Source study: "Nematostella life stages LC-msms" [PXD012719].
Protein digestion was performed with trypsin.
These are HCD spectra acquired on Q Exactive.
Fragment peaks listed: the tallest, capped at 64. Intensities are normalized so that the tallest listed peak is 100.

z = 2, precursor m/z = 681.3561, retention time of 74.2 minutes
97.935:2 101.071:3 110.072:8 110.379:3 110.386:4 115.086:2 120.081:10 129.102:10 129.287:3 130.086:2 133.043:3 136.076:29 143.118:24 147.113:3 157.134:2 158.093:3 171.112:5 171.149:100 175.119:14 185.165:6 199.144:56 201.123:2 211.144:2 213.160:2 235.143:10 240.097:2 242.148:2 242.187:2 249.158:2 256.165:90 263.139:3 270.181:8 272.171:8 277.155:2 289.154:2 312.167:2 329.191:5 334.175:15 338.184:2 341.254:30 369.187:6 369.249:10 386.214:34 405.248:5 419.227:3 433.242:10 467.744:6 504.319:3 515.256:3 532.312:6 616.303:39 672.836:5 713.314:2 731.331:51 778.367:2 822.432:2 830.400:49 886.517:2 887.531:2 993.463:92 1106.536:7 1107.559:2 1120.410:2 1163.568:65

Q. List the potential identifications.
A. VVGIYVDTEGPGR, 0.99

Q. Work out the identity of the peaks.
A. 171.15 (a(2)) | 993.46 (y(9)) | 256.17 (b(3)) | 1163.57 (y(11)) | 199.14 (b(2)) | 731.33 (y(7)) | 830.40 (y(8)) | 616.30 (y(6)) | 386.21 (y(4)) | 341.25 (a(4)) | 136.08 (immonium Y) | 143.12 (GI-CO internal) | 334.18 (GIY internal) | 175.12 (y(1)) | 369.25 (b(4)) | 433.24 (VGIY internal) | 235.14 (YV-CO internal) | 270.18 (VGI internal) | 1106.54 (y(10)) | 369.19 (y(4)-NH3) | 532.31 (b(5)) | 171.11 (GI internal) | 672.84 (prec-NH3++) | 329.19 (y(3)) | 263.14 (YV internal) | 504.32 (a(5)) | 515.26 (y(5)) | 158.09 (y(1)-NH3) | 713.31 (y(7)-H2O) | 249.16 (IY-CO internal) | 312.17 (y(3)-NH3) | 277.16 (IY internal)

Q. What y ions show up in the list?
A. y1, y3, y4, y5, y6, y7, y8, y9, y10 and y11.